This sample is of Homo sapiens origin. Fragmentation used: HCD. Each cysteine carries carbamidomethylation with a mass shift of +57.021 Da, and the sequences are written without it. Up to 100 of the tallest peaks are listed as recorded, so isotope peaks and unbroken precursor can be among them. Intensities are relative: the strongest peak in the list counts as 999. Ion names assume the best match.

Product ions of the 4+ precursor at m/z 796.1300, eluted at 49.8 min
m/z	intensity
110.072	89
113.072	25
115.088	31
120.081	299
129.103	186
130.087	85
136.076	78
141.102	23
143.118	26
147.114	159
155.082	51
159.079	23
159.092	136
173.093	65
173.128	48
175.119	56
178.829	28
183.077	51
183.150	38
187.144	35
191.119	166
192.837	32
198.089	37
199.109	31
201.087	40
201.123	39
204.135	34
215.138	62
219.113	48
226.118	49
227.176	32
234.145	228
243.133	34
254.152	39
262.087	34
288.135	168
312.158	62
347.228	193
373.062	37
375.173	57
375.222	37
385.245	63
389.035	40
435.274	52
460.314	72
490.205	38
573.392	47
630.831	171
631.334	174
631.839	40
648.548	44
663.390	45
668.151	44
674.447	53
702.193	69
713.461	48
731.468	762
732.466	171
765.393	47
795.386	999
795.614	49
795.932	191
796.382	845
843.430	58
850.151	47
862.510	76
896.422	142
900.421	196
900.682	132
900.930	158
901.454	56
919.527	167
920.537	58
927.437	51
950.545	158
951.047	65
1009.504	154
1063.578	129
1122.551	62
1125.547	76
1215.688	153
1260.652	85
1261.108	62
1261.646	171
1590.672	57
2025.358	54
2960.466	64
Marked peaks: immonium H 110.072, immonium F 120.081, y1-18 129.103, y1-17 130.087, y1 147.114, int(GT) 159.079, int(SL-28) 173.128, int(LT-28) 187.144, int(SL) 201.123, int(LT) 215.138, int(LL) 227.176, y2 234.145, y3 347.228, int(GTLL) 385.245, y4 460.314, y5 573.392, y14-18^2 630.831, y14-17^2 631.334, y14-17^2 iso1 631.839, y6 674.447, y7-18 713.461, y7 731.468, y7 iso1 732.466, y8 862.510, y9 919.527, y9 iso1 920.537, y11 1063.578, y14-18 1260.652, y14-17 1261.646
Proposed sequence: (+43.01)-ENCDCLQGFQLTHSLGGGTGSGMGTLLISK
Match probability: 90%
PTMs: carbamylation on the N-terminus
Molecular formula: C131H213N39O47S3
Calculated monoisotopic mass: 3180.4638 Da
Precursor mass error: +8.5 ppm
Explained intensity: 40%
Organism: Homo sapiens
Precursor neutral mass: 3180.491 Da